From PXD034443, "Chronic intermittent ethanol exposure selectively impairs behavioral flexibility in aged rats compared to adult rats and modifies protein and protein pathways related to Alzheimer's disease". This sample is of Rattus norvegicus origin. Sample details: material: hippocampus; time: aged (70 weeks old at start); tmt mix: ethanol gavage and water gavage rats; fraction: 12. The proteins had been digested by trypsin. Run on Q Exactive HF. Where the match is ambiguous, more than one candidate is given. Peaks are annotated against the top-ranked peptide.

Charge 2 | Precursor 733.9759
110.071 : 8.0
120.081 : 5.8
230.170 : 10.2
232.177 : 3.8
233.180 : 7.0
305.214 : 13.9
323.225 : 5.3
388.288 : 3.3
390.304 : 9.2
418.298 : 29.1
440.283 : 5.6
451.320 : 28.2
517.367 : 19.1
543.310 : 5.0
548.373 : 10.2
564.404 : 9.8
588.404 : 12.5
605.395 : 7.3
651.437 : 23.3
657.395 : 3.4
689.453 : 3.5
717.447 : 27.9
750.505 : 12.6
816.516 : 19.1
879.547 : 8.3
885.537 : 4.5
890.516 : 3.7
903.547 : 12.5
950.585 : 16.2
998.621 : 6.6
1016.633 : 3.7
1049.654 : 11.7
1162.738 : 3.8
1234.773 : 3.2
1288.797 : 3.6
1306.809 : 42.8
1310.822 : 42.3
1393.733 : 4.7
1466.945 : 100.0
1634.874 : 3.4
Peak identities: 305.214 -> tag ion | 390.304 -> a1 | 418.298 -> b1 | 451.320 -> y1 | 517.367 -> b2 | 564.404 -> y2 | 588.404 -> b3 | 651.437 -> y3 | 689.453 -> a4 | 717.447 -> b4 | 750.505 -> y4 | 816.516 -> b5 | 879.547 -> y5 | 885.537 -> b6-H2O | 903.547 -> b6 | 950.585 -> y6 | 998.621 -> b7-H2O | 1016.633 -> b7 | 1049.654 -> y7 | 1466.945 -> precursor
Best match: (tmtpro)-LVAEVSLK(tmtpro) (secure, 99%)
Formula: C55[13C]14H121N11[15N]4O18; Calculated monoisotopic mass: 1465.9365 Da; Bonds covered: 7 of 7; Protein: Protein-glutamine gamma-glutamyltransferase 2 (Tgm2, Q9WVJ6); Residues: 602-609; Organism: Rattus norvegicus; Measured neutral mass: 1465.937 Da; Order taken from the database: none